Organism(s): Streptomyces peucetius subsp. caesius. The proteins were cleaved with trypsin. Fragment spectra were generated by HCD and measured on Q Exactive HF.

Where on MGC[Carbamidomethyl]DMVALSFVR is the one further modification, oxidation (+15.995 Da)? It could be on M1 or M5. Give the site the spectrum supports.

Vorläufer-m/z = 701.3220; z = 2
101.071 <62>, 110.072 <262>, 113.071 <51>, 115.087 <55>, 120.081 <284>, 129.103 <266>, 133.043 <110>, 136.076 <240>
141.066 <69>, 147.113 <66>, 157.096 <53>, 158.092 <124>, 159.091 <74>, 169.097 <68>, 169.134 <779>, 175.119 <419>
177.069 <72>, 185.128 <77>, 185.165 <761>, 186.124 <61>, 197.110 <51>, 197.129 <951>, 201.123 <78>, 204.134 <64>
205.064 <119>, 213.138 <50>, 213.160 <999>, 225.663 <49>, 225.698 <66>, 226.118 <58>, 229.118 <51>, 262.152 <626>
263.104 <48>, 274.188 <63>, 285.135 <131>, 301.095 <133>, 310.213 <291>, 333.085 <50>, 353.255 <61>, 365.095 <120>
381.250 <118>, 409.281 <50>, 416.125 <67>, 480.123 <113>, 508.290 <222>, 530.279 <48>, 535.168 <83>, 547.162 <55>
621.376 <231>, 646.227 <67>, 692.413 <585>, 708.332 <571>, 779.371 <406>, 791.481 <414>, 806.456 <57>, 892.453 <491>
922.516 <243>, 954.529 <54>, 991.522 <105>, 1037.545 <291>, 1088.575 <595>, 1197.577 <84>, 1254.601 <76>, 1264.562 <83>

The modification is placed on M1, which gives M[Oxidation]GC[Carbamidomethyl]DMVALSFVR. For b3 at 365.095, y8 at 922.516 and y9 at 1037.545, M1 gives a match and placement on M5 gives none.

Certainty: near certain
Assigned peaks:
* 120.081 = Imm-F
* 133.043 = Imm-C(cam)
* 141.066 = b2-CH4SO
* 158.092 = y1-NH3
* 175.119 = y1
* 177.069 = a2
* 205.064 = b2
* 274.188 = y2
* 301.095 = b3-CH4SO
* 333.085 = int(GC[Carbamidomethyl]D)
* 365.095 = b3
* 416.125 = b4-CH4SO
* 480.123 = b4
* 508.290 = y4
* 547.162 = b5-CH4SO
* 621.376 = y5
* 692.413 = y6
* 791.481 = y7
* 922.516 = y8
* 1037.545 = y9
* 1197.577 = y10
* 1254.601 = y11
Probably co-isolated: VLVPVIAPYADSR, charge 2, m/z 700.40; its peaks: b2 213.160, y2 262.152, b4 409.281, y6 708.332, y7 779.371, y8 892.453, y9 991.522, y10 1088.575